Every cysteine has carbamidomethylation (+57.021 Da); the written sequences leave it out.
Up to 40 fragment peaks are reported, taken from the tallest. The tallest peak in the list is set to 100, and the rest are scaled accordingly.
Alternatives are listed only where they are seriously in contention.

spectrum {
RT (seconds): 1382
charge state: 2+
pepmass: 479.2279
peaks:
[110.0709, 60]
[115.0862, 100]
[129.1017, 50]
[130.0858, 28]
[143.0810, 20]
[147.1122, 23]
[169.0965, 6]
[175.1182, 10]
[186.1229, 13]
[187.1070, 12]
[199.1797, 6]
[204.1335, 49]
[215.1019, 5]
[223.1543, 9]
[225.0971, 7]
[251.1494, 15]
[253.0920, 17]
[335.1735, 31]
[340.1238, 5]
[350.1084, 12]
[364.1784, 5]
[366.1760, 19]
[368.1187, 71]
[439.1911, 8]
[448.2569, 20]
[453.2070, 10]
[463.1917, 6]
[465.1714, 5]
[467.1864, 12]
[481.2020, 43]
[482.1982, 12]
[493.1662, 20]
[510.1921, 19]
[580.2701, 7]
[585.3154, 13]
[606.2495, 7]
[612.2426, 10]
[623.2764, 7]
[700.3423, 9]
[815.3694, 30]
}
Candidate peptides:
1) [Carbamyl]-VDDHLMGK: 99%
PTMs: carbamylation on the N-terminus; Calculated monoisotopic mass: 956.4386 Da; Precursor mass error: +2.8 ppm; Cleavages seen: 7 of 7; From protein: Luc7-like protein 3 (LUC7L3, O95232); Protein positions: 208-215; Stretches of unproven order: none
Peak identities: y1 at 147.1122, y2 at 204.1335, y3 at 335.1735, y4 at 448.2569, y5 at 585.3154, y6 at 700.3423, y7 at 815.3694, b1 at 143.0810, b4 at 510.1921, b5 at 623.2764, y1-18 at 129.1017, y1-17 at 130.0858, y2-18 at 186.1229, y2-17 at 187.1070, a1 at 115.0862, a4 at 482.1982, internal HL-28 at 223.1543, internal DH-28 at 225.0971, internal HL at 251.1494, internal DH at 253.0920, internal DHL at 366.1760, internal DDH at 368.1187, internal DDHL at 481.2020, H immonium at 110.0709

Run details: The biological material was derived from Homo sapiens. The sample: clinical group: histologically normal; time: adult; material: CD4+ T cells; extract: basic reversed-phase peptide fractionation; method: basic reversed-phase fractionation, LTQ Orbitrap Velos; fraction: 23. The enzyme used for digestion was trypsin. Fragment ions were generated by HCD.